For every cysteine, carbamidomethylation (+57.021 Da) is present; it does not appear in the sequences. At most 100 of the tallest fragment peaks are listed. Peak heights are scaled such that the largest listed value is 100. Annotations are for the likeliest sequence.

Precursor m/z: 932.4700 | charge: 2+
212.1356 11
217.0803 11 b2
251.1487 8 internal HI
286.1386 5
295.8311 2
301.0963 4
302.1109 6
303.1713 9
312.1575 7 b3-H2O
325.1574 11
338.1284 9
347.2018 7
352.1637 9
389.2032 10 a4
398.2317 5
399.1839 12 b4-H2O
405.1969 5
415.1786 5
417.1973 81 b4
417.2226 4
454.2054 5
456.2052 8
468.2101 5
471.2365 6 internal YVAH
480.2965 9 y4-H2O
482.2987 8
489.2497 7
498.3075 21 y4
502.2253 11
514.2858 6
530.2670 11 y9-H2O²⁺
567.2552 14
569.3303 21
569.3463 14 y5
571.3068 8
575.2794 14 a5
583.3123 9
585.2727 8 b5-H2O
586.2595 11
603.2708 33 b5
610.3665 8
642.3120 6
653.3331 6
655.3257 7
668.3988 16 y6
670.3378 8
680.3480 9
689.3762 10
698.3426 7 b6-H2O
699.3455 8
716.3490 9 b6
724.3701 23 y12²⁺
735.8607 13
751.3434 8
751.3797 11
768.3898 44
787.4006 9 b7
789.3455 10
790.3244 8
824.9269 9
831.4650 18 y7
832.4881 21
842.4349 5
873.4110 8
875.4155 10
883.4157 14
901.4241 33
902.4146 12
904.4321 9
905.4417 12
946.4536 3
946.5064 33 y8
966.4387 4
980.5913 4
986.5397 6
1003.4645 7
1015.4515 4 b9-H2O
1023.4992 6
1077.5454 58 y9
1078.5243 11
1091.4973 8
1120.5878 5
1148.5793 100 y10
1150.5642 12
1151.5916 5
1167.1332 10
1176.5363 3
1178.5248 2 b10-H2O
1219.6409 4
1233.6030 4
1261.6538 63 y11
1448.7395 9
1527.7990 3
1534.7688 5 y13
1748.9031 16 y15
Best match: DTLSWLAMDYVAHITK
Posterior probability: 0.99
Other candidates: n/a
Modifications: none | Chemical formula: C85H130N20O25S | Mass error: +1.0 ppm | Share of listed intensity explained: 51% | Bonds covered: 12 of 15 | Protein: Major histocompatibility complex class I-related protein 1 (Mr1, Q8HWB0) | Species: Mus musculus | Precursor neutral mass: 1862.925 Da

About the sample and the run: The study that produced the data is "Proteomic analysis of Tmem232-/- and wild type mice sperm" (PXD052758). Sample from Mus musculus. Recorded for this sample: material: sperm from caudal epididymis; time: 8 weeks old; multiplexed genotypes: Tmem232 knockout and wild type. Digestion was done with trypsin. Instrument = timsTOF Pro. Processing: isotope clusters collapsed and converted to charge 1; other peaks left as measured.